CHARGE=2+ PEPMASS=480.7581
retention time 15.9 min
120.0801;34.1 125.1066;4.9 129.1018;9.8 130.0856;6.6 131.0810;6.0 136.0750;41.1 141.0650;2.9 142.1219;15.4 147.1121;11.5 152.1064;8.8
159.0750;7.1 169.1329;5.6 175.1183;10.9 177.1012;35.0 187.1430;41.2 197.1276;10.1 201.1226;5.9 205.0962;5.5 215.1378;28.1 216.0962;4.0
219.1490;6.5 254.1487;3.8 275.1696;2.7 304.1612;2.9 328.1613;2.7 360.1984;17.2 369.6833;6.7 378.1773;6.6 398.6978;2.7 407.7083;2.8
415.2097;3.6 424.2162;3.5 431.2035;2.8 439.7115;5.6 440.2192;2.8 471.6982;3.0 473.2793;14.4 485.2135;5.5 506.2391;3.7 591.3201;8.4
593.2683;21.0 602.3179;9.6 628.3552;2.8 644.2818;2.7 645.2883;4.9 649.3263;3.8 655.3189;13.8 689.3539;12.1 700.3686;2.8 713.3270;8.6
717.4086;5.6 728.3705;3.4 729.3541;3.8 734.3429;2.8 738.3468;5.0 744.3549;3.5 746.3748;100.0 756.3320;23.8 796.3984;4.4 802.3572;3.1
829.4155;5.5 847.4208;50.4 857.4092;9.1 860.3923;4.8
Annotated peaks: 175.1183 (y1), 360.1984 (y3), 473.2793 (y4), 602.3179 (y5), 689.3539 (y6), 746.3748 (y7), 847.4208 (y8), 424.2162 (y8(2+)), 215.1378 (b2), 728.3705 (y7-H2O), 729.3541 (y7-NH3), 829.4155 (y8-H2O), 415.2097 (y8-H2O(2+)), 197.1276 (b2-H2O), 254.1487 (b3-H2O), 187.1430 (a2), 131.0810 (int. TG-CO), 141.0650 (int. TG-H2O), 159.0750 (int. TG)
Rank 1: LTGSELGQR 99%
Calculated mass: 959.5036 Da
Explained intensity: 47%
Backbone bonds with an ion: 7 of 8
Protein: glutamate synthase (NADH) (CELE_W07E11.1, K8F7V7)
Organism: Caenorhabditis elegans
Residues whose order the peaks leave open: G7-Q8

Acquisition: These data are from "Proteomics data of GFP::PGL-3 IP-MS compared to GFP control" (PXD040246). Sample: Caenorhabditis elegans. The sample: material: embryos; treatment: heat stress (26 °C); extract: GFP-Trap immunoprecipitation. The protein sample was treated with trypsin for digestion. The instrument in this experiment was Orbitrap Exploris 480; ions were fragmented by HCD.